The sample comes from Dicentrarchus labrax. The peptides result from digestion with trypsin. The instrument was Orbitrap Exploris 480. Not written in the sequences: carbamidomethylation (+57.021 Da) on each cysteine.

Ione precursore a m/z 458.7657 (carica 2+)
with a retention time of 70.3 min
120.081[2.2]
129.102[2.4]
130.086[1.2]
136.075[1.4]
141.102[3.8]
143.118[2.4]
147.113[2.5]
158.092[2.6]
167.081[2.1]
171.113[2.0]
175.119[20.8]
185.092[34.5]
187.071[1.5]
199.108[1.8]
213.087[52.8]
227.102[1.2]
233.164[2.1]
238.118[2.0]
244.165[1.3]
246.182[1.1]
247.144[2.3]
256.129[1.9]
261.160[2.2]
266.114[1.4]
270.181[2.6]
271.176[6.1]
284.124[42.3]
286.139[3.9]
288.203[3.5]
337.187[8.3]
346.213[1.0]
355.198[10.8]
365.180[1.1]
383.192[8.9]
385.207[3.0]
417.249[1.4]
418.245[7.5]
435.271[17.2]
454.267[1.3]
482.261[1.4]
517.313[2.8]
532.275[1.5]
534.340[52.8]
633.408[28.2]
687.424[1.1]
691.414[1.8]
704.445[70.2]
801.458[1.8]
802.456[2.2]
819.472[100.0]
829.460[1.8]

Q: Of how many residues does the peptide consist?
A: 8 residues in total.

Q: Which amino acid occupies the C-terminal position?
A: Arginine, written R.

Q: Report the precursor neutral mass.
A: Evaluating 2 × (m/z − 1.00728) gives 915.517 Da.

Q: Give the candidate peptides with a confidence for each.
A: PDAVVFLR
Posterior probability: 0.99

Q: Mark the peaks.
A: Imm-F = 120.08, internal AV-CO = 143.12, y1-NH3 = 158.09, internal AV = 171.11, y1 = 175.12, a2 = 185.09, internal DA = 187.07, b2 = 213.09, internal FL-CO = 233.16, internal VF = 247.14, a3 = 256.13, internal FL = 261.16, b3-H2O = 266.11, internal AVV = 270.18, y2-NH3 = 271.18, b3 = 284.12, internal DAV = 286.14, y2 = 288.20, internal VVF = 346.21, a4 = 355.20, b4-H2O = 365.18, b4 = 383.19, internal DAVV = 385.21, internal AVVF = 417.25, y3-NH3 = 418.25, y3 = 435.27, a5 = 454.27, b5 = 482.26, y4-NH3 = 517.31, y4 = 534.34, y5 = 633.41, y6-NH3 = 687.42, y6 = 704.45, y7-H2O = 801.46, y7 = 819.47

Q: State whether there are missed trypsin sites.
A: No.